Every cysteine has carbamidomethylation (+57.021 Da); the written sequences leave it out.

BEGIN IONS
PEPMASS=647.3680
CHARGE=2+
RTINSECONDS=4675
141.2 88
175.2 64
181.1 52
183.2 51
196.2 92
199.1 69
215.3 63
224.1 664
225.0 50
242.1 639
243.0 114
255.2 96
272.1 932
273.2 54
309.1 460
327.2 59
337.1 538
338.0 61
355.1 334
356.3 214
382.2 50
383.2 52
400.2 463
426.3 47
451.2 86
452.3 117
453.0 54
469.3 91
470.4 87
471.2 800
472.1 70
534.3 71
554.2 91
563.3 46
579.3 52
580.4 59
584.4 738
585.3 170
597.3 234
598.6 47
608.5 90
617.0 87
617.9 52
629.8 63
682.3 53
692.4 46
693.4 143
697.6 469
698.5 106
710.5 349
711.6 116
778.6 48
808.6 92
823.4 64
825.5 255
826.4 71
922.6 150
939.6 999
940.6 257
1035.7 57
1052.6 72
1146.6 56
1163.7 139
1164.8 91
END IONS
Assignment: (carb)-PTINQLIAQPR - 50%
What each peak is: {"y1+": 175.2, "y2+": 272.1, "y3+": 400.2, "y4+": 471.2, "y5+": 584.4, "y6+": 697.6, "y7+": 825.5, "y8+": 939.6, "y9+": 1052.6, "b1+": 141.2, "b2+": 242.1, "b3+": 355.1, "b4+": 469.3, "b5+": 597.3, "b6+": 710.5, "b7+": 823.4, "y2-NH3+": 255.2, "y3-H2O+": 382.2, "y3-NH3+": 383.2, "y8-NH3+": 922.6, "b2-H2O+": 224.1, "b3-H2O+": 337.1, "b4-H2O+": 451.2, "b4-NH3+": 452.3, "b5-H2O+": 579.3, "b5-NH3+": 580.4, "b6-H2O+": 692.4, "b6-NH3+": 693.4, "a3+": 327.2, "a6+": 682.3, "y4+ iso1": 472.1, "y5+ iso1": 585.3, "y6+ iso1": 698.5, "b6+ iso1": 711.6, "y7+ iso1": 826.4, "y8+ iso1": 940.6}

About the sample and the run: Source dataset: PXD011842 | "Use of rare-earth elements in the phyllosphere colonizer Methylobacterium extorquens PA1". The sample was obtained from Methylorubrum extorquens PA1. The study examines how rare-earth elements such as La3+ regulate methanol dehydrogenases and other proteins in the phyllosphere bacterium Methylobacterium extorquens PA1. Proteomes of bacteria recovered from Arabidopsis thaliana leaves (in planta) were compared with those of bacteria grown on plates, and La3+-regulated proteins were identified in defined media. The enzyme used for digestion was trypsin. Instrument used: Orbitrap Fusion. Fragmentation used: HCD. Fragment masses are of low resolution, good to about 0.5 m/z.